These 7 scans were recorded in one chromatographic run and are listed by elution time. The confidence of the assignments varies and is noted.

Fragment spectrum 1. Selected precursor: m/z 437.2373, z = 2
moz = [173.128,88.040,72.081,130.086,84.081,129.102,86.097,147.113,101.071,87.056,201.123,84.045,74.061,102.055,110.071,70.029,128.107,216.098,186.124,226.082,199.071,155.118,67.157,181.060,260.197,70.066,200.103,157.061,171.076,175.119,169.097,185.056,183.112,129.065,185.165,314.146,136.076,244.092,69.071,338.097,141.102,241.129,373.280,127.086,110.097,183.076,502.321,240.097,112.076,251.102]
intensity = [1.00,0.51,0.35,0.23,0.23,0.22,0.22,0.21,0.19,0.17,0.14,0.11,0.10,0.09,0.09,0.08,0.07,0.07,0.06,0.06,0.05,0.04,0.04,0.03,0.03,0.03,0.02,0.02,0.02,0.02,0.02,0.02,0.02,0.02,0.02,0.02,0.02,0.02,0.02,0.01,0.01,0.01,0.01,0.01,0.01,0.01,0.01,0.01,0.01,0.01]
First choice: NEQELIK (moderate)
Matched peaks:
- y1, 147.113
- y2, 260.197
- y3, 373.280
- y4, 502.321
- b2, 244.092
- y1-H2O, 129.102
- y1-NH3, 130.086
- b2-H2O, 226.082
- a1, 87.056
- a2, 216.098
- immonium E-H2O, 84.045
- immonium K-NH3, 84.081
- immonium L/I, 86.097
- immonium Q, 101.071
- immonium E, 102.055

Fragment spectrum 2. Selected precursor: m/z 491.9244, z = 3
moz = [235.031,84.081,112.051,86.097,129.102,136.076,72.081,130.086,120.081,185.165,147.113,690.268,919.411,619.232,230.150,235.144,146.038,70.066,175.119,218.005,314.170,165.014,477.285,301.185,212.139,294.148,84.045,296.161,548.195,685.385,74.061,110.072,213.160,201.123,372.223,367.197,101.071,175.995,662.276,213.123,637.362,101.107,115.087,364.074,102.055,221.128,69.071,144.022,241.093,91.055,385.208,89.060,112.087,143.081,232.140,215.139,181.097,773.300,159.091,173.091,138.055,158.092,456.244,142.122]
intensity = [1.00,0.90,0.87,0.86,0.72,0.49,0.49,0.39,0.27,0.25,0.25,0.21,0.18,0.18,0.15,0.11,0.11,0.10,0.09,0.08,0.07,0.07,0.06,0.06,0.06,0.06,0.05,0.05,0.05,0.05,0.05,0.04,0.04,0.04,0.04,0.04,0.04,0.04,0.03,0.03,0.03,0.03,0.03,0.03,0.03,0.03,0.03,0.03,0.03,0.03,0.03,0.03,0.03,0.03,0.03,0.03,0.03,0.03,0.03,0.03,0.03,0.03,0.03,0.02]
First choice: unidentified

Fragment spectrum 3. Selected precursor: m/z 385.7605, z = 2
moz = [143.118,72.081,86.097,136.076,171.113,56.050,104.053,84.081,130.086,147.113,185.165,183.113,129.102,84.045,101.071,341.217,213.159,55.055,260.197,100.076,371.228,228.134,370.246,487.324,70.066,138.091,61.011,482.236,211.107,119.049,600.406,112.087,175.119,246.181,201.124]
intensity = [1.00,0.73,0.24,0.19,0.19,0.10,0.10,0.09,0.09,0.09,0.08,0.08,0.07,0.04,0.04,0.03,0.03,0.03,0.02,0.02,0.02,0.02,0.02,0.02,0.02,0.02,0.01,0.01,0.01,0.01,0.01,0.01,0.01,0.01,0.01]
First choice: AVLVQIK (weak)
Matched peaks:
- y1, 147.113
- y2, 260.197
- y4, 487.324
- y5, 600.406
- b2, 171.113
- y1-H2O, 129.102
- y1-NH3, 130.086
- y3-H2O, 370.246
- y3-NH3, 371.228
- a2, 143.118
- int VL-CO, 185.165
- int VL, 213.159
- int VQ, 228.134
- int LVQ, 341.217
- immonium V, 72.081
- immonium Q-NH3, 84.045
- immonium K-NH3, 84.081
- immonium L/I, 86.097
- immonium Q, 101.071

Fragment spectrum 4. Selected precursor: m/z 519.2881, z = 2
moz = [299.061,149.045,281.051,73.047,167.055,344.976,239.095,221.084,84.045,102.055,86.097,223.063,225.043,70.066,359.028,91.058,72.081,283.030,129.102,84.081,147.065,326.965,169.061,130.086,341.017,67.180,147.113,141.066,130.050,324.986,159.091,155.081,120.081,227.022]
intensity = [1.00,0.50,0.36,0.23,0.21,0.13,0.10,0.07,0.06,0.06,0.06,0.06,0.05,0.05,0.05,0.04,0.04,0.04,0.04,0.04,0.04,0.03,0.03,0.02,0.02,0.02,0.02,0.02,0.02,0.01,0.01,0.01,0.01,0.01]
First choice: none found

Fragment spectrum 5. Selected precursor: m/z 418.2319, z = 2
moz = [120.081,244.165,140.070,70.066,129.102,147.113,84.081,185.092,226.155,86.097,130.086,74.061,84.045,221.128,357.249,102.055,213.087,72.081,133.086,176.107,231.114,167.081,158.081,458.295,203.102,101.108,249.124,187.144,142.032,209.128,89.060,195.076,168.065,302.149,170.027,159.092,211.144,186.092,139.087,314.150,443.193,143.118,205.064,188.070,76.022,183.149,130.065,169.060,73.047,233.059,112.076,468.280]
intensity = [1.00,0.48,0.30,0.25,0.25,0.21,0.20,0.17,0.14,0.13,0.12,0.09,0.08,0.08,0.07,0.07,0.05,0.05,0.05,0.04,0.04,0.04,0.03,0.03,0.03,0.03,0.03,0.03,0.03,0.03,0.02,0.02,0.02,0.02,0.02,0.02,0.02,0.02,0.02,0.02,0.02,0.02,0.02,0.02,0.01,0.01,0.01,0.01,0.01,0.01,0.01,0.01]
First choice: ETFTLPK (moderate)
Matched peaks:
- y1, 147.113
- y2, 244.165
- y3, 357.249
- y4, 458.295
- y1-H2O, 129.102
- y1-NH3, 130.086
- y2-H2O, 226.155
- b2-H2O, 213.087
- a1, 102.055
- a2, 203.102
- int LP-CO, 183.149
- int LP, 211.144
- int TF-CO, 221.128
- int TF-H2O, 231.114
- int TF, 249.124
- immonium P, 70.066
- immonium T, 74.061
- immonium E-H2O, 84.045
- immonium K-NH3, 84.081
- immonium L/I, 86.097
- immonium K, 101.108
- immonium F, 120.081

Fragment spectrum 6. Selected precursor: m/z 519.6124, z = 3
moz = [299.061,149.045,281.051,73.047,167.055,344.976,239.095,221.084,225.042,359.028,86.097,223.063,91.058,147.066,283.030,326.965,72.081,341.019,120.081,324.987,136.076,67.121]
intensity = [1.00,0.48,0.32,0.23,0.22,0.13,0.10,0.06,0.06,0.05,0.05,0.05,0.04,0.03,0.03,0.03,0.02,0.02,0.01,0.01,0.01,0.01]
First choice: no peptide assigned

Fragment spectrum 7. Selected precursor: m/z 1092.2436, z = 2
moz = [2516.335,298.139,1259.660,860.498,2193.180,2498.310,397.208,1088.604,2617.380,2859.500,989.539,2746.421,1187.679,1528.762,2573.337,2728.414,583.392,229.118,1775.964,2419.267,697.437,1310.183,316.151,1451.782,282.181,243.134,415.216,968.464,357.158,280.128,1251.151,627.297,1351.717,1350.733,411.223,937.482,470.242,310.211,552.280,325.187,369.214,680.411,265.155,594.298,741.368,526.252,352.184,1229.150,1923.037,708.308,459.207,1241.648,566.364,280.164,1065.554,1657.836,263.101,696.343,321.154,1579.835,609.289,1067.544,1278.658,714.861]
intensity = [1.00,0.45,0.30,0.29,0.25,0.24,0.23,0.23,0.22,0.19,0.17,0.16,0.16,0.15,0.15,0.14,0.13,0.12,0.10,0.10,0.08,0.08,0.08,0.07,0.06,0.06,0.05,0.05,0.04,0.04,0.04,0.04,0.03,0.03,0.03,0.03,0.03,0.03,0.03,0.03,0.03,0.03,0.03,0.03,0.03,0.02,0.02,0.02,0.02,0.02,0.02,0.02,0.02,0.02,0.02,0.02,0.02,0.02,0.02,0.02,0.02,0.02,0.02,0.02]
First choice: not identified

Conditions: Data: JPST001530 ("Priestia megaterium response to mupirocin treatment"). Sample from Priestia megaterium NBRC 15308 = ATCC 14581. Peptides were produced with trypsin as the protease. MS instrument: Q Exactive.